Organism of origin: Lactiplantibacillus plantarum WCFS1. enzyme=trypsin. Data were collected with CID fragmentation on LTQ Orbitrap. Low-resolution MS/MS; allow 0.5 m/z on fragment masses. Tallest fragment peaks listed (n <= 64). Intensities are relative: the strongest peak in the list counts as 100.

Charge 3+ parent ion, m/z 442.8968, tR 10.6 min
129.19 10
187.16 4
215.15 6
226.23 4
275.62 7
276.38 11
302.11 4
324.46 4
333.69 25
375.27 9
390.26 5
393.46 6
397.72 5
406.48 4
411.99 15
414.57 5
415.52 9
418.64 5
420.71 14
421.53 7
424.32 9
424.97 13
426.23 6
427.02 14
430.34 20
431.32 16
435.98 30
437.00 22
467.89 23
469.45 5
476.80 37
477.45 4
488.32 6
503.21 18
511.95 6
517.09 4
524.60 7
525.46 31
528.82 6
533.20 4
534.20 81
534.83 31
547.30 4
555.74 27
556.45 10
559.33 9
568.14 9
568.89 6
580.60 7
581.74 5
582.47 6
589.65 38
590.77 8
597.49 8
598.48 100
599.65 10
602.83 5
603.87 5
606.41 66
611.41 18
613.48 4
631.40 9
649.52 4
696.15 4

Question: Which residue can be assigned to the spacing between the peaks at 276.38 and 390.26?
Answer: Subtraction gives 113.88, which matches the residue mass of asparagine (N) (114.04).

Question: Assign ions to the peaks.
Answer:
| m/z | ion |
|---|---|
| 129.19 | y1-H2O |
| 276.38 | y2 |
| 375.27 | b3 |
| 390.26 | y3 |
| 469.45 | b8++ |
| 476.80 | y8++ |
| 503.21 | y4 |
| 533.20 | b5 |
| 534.20 | y9++ |
| 598.48 | y10++ |
| 631.40 | y5 |

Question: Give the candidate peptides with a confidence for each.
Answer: MKDGTYKLNEK - 0.99

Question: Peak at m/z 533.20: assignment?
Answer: Assignment for m/z 533.20: b5, i.e. the first 5 residues (MKDGT), charge 1+.